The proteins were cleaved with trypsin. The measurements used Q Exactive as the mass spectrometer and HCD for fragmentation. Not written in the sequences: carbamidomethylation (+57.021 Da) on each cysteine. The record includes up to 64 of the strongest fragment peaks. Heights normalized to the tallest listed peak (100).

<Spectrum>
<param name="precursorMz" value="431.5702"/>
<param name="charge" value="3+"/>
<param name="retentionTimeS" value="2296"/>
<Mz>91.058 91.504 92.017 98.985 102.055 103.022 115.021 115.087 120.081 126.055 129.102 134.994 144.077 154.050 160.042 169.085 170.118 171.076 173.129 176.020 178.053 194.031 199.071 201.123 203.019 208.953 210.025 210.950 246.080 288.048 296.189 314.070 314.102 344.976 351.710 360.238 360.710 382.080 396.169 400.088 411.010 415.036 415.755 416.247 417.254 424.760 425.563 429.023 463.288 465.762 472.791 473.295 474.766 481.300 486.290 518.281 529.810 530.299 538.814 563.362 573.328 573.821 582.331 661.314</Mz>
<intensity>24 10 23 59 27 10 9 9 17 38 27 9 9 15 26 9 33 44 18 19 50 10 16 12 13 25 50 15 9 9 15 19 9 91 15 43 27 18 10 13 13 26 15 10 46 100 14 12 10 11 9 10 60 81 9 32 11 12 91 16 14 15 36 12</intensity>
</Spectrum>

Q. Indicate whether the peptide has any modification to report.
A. No reportable modification.

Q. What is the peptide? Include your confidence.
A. {"ESDLERLFRK": "99%"}

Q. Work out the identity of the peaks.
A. y4 = 563.362 | y5^2 = 360.238 | y6^2 = 424.760 | y7^2 = 481.300 | y8^2 = 538.814 | y9^2 = 582.331 | y1-18 = 129.102 | y6-18^2 = 415.755 | y6-17^2 = 416.247 | y7-17^2 = 472.791 | y8-18^2 = 529.810 | y8-17^2 = 530.299 | y9-18^2 = 573.328 | y9-17^2 = 573.821 | b2-18 = 199.071 | b3-18 = 314.102 | a1 = 102.055 | parent-18^3 = 425.563 | imm F = 120.081 | y7-17^2 M+1 = 473.295

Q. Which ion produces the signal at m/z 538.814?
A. m/z 538.814 is assigned as y8^2, that is, the last 8 residues (DLERLFRK), charge 2+.